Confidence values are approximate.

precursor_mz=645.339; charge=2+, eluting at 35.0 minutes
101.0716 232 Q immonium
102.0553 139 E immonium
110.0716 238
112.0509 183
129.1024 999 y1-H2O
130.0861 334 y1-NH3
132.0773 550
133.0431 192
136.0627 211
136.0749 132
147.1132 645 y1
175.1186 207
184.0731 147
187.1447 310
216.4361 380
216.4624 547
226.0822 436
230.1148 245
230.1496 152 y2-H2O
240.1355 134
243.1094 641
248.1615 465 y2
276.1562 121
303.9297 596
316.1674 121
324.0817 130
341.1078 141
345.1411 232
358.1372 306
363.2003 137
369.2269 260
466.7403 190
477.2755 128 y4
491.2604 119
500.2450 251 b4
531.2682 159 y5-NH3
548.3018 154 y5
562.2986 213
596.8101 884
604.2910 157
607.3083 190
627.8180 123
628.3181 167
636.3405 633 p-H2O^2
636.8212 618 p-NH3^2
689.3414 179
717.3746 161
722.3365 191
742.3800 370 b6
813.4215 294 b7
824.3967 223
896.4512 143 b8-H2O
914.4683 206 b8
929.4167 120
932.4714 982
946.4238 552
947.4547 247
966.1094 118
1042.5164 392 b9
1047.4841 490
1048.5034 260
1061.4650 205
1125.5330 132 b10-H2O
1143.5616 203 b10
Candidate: IRDDLEATQTK
Certainty: 99%
PTMs: none
Chemical formula: C53H92N16O21
Calculated mass: 1288.6623 Da
Intensity explained: 35%
Cleavages seen: 6 of 10
Protein: A-kinase anchor protein 9 (Akap9, Q70FJ1)
Organism: Mus musculus
Neutral mass: 1288.663 Da
Residues the ladder does not order: I1-D4, L5-E6

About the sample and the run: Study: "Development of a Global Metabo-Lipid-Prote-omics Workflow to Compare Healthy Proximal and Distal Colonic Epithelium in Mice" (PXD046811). The sample was taken from Mus musculus. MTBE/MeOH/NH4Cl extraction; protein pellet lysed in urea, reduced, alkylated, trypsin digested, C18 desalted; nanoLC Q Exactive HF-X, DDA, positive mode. Proteolysis: trypsin. For these measurements the instrument was Q Exactive HF-X and fragmentation was done by HCD.